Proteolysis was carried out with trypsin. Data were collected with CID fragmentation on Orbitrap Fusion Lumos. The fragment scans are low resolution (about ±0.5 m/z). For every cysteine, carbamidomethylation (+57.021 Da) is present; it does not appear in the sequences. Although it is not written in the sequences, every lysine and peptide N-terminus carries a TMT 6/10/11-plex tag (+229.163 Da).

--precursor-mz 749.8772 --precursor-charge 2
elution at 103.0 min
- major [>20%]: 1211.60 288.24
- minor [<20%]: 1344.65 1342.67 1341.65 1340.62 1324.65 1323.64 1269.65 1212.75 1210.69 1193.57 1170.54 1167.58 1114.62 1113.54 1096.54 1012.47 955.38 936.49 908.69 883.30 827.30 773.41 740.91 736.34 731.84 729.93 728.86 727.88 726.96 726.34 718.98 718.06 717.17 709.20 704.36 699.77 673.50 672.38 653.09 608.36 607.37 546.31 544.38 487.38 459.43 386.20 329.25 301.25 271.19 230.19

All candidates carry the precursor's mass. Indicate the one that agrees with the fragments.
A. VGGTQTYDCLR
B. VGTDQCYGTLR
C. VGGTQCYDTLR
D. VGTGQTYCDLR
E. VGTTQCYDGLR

It's D: VGTGQTYCDLR.

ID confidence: 99%
Identified fragments: 288.24 is y(2), 827.30 is y(6), 1012.47 is y(8), 1113.54 is y(9), 1170.54 is y(10), 329.25 is b(1), 487.38 is b(3), 544.38 is b(4), 672.38 is b(5), 773.41 is b(6), 936.49 is b(7), 1096.54 is b(8), 1211.60 is b(9), 1324.65 is b(10), 271.19 is y(2)-NH3, 1193.57 is b(9)-H2O, 301.25 is a(1), 740.91 is p-H2O++, 673.50 is b(5) M+1, 1114.62 is y(9) M+1, 1212.75 is b(9) M+1